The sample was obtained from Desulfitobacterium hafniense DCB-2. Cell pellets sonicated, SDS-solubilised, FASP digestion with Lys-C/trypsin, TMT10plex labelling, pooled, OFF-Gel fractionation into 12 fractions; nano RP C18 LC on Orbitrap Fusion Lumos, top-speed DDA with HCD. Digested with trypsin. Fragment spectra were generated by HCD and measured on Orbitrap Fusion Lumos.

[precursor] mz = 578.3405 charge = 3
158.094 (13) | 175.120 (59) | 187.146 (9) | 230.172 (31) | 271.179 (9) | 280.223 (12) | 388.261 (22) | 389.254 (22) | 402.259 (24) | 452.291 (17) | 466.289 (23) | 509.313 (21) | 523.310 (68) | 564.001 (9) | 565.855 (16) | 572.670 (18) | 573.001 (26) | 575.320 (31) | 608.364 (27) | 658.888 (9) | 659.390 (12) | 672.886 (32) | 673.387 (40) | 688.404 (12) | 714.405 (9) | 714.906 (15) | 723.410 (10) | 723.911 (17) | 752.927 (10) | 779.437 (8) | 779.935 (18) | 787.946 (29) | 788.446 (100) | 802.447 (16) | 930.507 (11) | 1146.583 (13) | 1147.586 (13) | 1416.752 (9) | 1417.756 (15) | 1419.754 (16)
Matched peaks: [(175.12, "y1"), (389.25, "y3"), (575.32, "y5"), (688.40, "y6"), (802.45, "y7"), (930.51, "y8"), (1146.58, "y10"), (402.26, "b3²⁺"), (466.29, "b4²⁺"), (523.31, "b5²⁺"), (608.36, "b7²⁺"), (672.89, "b8²⁺"), (723.41, "b9²⁺"), (158.09, "y1-NH3"), (271.18, "y2-NH3"), (714.41, "b9-H2O²⁺"), (572.67, "p-NH3³⁺"), (230.17, "intact tag"), (573.00, "p-NH3³⁺+i"), (673.39, "b8²⁺+i"), (723.91, "b9²⁺+i"), (1147.59, "y10+i")]
Putative peptide: [TMT6plex]-K[TMT6plex]SEQNIGETLR - firm
Modified residues: a TMT 6/10/11-plex tag on the N-terminus and a TMT 6/10/11-plex tag on K1
Elemental formula: C68[13C]8H131N19[15N]2O24
Bond coverage: 9 of 10
Protein: ATP-dependent Clp protease ATP-binding subunit ClpX (clpX, B8FVI0)
Measured neutral mass: 1732.000 Da
Stretches of unproven order: S2-E3